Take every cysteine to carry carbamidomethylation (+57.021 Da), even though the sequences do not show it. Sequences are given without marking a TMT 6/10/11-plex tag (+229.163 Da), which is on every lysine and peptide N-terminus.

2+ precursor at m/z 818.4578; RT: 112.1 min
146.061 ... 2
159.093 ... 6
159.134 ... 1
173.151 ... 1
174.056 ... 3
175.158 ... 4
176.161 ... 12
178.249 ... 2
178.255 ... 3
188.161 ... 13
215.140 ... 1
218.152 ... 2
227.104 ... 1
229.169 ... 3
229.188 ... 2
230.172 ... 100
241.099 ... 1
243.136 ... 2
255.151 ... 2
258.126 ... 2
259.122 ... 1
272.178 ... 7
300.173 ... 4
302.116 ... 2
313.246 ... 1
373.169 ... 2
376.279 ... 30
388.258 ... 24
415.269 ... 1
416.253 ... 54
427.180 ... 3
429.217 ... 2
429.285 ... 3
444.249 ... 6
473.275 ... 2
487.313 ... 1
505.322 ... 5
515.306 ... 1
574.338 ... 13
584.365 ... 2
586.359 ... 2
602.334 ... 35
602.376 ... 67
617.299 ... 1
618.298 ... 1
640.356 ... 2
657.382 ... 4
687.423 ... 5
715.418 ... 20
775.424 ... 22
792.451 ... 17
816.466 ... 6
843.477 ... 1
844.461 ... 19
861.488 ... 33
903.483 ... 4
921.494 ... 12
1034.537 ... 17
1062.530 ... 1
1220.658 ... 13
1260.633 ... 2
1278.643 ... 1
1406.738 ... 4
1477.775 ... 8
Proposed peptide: WWLEW(kyn)PEK
Match confidence: 90%
Calculated mass: 1634.8863 Da
Precursor mass error: +9.0 ppm
Share of listed intensity explained: 78%
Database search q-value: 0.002
Protein's organism: Desulfitobacterium hafniense
Order not shown by the fragments: none
Peak assignments:
y1: 376.279
y2: 505.322
y3: 602.376
y4: 792.451
y5: 921.494
y7: 1220.658
b1: 416.253
b2: 602.334
b3: 715.418
b4: 844.461
b5: 1034.537
b7: 1260.633
y2-H2O: 487.313
y3-H2O: 584.365
y4-NH3: 775.424
y5-H2O: 903.483
a1: 388.258
a2: 574.338
a3: 687.423
a4: 816.466
internal LE-CO: 215.140
internal PE: 227.104
internal LE: 243.136
internal WL-CO: 272.178
internal WL: 300.173
internal WLE: 429.217
imm. W: 159.093
whole tag: 230.172

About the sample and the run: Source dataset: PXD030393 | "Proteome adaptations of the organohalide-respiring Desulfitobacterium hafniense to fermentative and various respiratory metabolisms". The sample was prepared from Desulfitobacterium hafniense DCB-2. Sample details: strain: DCB-2; material: cells; extract: OFF-Gel peptide fraction; fraction: 02. Enzymatic digestion was performed using trypsin. The fragmentation method was HCD, and the measurements were made on Orbitrap Fusion Lumos.